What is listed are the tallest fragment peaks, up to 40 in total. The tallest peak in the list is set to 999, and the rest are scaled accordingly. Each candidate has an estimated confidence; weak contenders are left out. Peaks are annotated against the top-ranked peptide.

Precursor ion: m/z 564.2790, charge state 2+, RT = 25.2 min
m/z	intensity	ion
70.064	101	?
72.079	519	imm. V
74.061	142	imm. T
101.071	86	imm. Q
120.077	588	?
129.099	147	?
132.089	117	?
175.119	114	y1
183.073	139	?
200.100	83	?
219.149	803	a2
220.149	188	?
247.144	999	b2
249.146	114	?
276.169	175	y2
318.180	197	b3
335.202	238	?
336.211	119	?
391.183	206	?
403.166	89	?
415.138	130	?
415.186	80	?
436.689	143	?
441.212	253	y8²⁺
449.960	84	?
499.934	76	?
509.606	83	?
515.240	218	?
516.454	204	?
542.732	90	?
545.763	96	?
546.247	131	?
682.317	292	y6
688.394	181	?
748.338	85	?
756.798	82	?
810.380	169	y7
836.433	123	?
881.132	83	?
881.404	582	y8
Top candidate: FVAQGAYDTR
Posterior probability: 99%
Close rivals: none close
Theoretical neutral mass: 1126.5407 Da; Precursor error: +2.4 ppm; Share of listed intensity explained: 52%; Bond coverage: 5 of 9; Measured neutral mass: 1126.543 Da

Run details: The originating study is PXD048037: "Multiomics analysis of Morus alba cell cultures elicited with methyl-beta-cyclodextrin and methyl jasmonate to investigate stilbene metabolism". Organism: Morus alba. Cleavage enzyme: trypsin. Instrument: 6550 iFunnel Q-TOF LC/MS, CID.